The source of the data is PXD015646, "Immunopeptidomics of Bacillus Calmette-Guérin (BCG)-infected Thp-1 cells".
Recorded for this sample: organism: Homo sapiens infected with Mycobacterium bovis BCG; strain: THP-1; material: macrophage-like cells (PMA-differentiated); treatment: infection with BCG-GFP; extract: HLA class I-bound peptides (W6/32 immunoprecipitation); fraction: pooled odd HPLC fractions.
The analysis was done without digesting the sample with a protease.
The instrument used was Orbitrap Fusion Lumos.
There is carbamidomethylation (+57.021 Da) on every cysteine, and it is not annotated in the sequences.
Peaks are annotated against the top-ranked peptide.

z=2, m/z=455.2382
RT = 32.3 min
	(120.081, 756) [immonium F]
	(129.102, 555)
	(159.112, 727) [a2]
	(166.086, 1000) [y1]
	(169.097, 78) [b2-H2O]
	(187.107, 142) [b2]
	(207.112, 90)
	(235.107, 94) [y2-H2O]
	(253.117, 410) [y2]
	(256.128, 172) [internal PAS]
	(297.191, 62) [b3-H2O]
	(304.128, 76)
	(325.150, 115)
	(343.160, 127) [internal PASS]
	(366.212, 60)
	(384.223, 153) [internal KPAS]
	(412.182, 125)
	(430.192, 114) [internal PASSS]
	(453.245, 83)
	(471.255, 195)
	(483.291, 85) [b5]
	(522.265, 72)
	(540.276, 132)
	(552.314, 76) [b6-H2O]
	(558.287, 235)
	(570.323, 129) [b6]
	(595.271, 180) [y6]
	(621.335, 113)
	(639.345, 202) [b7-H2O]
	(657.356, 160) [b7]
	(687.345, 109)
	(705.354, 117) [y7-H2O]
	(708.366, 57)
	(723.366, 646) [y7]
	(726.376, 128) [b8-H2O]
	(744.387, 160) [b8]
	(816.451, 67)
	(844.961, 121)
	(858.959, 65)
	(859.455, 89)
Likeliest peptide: SVKPASSSF (confidence 99%)
Molecular formula: C40H64N10O14
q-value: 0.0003
Observed mass: 908.462 Da
Residues whose order the peaks leave open: S1-V2, P4-A5